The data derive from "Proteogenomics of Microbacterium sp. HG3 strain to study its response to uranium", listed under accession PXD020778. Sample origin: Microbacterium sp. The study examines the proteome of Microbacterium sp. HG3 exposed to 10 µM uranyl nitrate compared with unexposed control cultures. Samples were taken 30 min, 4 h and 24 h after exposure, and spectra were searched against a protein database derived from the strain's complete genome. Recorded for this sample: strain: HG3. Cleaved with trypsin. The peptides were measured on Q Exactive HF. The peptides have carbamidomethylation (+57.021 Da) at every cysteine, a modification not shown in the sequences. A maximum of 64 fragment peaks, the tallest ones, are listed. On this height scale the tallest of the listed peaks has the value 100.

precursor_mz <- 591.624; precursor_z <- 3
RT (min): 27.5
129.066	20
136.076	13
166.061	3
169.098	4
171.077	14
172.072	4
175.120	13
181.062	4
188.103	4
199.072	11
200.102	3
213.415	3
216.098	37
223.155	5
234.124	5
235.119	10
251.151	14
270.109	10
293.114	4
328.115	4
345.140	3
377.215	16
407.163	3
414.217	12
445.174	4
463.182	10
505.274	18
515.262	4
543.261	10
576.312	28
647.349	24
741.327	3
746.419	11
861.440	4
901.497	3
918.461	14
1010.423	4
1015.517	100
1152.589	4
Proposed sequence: TNEYLHPGDVAAQTTR (99%)
Formula: C75H117N23O27
Calculated monoisotopic mass: 1771.8489 Da
Explained intensity: 82%
Bonds covered: 12 of 15
Neutral mass: 1771.850 Da
Order not shown by the fragments: T1-N2, Y4-L5
Interpreted peaks: Y immonium 136.076; y1 175.120; a2 188.103; b2-NH3 199.072; internal AQ 200.102; b2 216.098; internal LH-CO 223.155; internal HP 235.119; internal LH 251.151; internal PGD 270.109; internal EY 293.114; b3-NH3 328.115; b3 345.140; y3 377.215; internal YLH 414.217; y4 505.274; internal EYLH 543.261; y5 576.312; y6 647.349; b6-NH3 741.327; y7 746.419; y8 861.440; y9 918.461; b9-NH3 1010.423; y10 1015.517; y11 1152.589